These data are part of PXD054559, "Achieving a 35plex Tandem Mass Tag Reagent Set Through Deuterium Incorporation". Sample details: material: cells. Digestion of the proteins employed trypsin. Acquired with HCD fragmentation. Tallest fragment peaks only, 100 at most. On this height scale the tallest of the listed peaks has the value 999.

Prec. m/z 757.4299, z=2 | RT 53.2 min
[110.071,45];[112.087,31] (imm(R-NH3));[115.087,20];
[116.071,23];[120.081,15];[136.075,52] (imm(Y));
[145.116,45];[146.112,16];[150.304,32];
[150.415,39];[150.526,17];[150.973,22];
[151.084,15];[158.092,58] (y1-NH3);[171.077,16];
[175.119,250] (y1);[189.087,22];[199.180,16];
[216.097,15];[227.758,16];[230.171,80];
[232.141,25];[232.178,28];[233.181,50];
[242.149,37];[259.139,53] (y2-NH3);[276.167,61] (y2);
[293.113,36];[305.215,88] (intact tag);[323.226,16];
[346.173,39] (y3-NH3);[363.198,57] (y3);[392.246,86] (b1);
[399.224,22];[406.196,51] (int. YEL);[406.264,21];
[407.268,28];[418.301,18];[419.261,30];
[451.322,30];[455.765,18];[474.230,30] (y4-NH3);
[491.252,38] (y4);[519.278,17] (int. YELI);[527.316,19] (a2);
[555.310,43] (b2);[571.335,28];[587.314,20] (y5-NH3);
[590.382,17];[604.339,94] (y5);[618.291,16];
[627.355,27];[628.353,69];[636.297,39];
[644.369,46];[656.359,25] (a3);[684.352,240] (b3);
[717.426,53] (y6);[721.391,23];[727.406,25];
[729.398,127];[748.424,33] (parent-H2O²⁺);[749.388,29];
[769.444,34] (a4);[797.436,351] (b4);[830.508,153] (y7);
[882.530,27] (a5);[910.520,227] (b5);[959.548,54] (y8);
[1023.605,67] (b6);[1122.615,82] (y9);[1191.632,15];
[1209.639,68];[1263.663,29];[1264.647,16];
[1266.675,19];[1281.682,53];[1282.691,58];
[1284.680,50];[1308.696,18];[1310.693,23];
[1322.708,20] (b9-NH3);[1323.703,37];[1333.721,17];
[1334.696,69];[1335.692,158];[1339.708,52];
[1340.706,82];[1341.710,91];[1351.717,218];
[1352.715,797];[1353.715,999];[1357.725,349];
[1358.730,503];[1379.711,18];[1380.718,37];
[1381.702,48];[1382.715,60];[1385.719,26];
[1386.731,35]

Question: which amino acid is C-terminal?
The residue is arginine (R).

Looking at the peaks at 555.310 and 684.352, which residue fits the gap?
Spacing 129.042 -> glutamate (E), residue mass 129.043.

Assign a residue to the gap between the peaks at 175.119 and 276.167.
They sit 101.048 apart, and that matches threonine (T) (residue mass 101.048).

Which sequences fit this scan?
[TMTpro]-SYELILQSTR, high

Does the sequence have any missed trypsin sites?
None present.

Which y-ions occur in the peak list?
y1, y2, y3, y4, y5, y6, y7, y8 and y9.